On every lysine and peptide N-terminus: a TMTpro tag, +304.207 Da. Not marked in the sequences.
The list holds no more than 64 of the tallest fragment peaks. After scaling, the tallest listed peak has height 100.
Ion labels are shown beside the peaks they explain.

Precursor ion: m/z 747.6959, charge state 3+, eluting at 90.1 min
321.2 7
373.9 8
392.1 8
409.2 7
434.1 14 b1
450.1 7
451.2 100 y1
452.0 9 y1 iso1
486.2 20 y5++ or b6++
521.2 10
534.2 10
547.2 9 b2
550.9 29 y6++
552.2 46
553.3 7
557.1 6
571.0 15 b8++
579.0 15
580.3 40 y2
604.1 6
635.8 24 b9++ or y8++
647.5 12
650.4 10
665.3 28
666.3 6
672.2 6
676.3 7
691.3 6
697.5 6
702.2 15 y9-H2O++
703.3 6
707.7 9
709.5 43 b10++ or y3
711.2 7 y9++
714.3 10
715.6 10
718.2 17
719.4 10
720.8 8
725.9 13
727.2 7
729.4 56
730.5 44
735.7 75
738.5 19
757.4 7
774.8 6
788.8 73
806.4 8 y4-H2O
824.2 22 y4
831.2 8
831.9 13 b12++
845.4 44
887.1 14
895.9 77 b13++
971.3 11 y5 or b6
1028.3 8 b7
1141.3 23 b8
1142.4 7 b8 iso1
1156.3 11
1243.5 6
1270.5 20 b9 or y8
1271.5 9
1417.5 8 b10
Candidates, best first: {"ELGSEC(triox)GIEFDEEK": 0.60}
Precursor neutral mass: 2240.066 Da

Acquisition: Sample species: Homo sapiens. Protease used: trypsin. Measured on Orbitrap Fusion Lumos (CID). The fragment scans are low resolution (about ±0.5 m/z).